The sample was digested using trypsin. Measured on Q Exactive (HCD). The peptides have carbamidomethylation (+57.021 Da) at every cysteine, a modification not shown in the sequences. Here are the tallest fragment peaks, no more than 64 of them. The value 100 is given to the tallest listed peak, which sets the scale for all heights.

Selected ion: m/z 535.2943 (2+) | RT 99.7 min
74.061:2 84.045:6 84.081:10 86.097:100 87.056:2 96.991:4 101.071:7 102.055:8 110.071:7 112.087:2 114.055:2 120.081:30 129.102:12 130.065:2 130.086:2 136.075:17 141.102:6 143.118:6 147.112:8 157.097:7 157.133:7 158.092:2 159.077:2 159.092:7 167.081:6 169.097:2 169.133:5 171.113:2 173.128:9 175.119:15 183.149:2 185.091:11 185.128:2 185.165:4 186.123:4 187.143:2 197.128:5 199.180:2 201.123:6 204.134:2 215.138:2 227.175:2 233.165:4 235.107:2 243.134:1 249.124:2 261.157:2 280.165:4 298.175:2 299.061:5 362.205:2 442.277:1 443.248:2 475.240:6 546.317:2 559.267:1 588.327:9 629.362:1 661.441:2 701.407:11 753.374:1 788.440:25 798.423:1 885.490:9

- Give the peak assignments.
  m/z 175.119: y1
m/z 475.240: y3
m/z 588.327: y4
m/z 701.407: y5
m/z 788.440: y6
m/z 885.490: y7
m/z 443.248: y7^2
m/z 114.055: b1
m/z 185.091: b2
m/z 158.092: y1-17
m/z 167.081: b2-18
m/z 157.097: a2
m/z 141.102: int AP-28
m/z 169.097: int AP
m/z 173.128: int SL-28
m/z 199.180: int LL-28
m/z 201.123: int SL
m/z 227.175: int LL
m/z 280.165: int PSL-18
m/z 298.175: int PSL
m/z 86.097: L/I immonium
m/z 87.056: N immonium
m/z 112.087: R-17 immonium
m/z 159.092: W immonium

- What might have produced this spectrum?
  (+42.01)-AAPSLLNWR
Est. probability: 99%
Alternative assignments: -

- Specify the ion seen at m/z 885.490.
  The peak at m/z 885.490 belongs to y7, i.e. the last 7 residues (PSLLNWR), charge 1+.

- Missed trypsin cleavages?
  No missed cleavages.

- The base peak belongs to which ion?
  m/z 86.097 is assigned as L/I immonium, that is, the immonium ion of leucine or isoleucine.